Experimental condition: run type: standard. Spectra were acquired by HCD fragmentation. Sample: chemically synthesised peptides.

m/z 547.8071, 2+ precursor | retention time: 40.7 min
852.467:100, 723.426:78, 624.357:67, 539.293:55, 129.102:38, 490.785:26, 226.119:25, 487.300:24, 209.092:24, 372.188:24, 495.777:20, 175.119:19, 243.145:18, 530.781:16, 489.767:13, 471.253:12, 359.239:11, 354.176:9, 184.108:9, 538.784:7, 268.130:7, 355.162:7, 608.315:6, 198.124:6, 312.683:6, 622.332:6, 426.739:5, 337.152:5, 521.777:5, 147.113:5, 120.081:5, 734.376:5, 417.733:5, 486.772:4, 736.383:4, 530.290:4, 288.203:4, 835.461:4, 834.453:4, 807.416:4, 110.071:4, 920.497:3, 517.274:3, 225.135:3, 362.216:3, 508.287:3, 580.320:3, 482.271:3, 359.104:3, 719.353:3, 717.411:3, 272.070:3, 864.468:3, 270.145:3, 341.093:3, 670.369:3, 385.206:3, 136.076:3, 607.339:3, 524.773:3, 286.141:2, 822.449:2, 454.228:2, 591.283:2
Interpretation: NKEVHQALR (high)
Modifications: none
Precursor error: +0.4 ppm
Intensity explained: 71%
Cleavages seen: 8 of 8
Fragment ions:
imm. H	110.071
y1	175.119
b2-H2O	225.135
b2-NH3	226.119
b2	243.145
y2	288.203
y5^2	312.683
b3-H2O	354.176
b3-NH3	355.162
y3	359.239
y6^2	362.216
b3	372.188
y7-H2O^2	417.733
y7^2	426.739
b4-NH3	454.228
b4	471.253
y8-NH3^2	482.271
y4	487.300
y8^2	490.785
precursor-NH3^2	539.293
a5	580.320
b5-NH3	591.283
b5	608.315
y5	624.357
b6-NH3	719.353
y6	723.426
b7	807.416
y7-H2O	834.453
y7-H2O isotope	835.461
y7	852.467
b8	920.497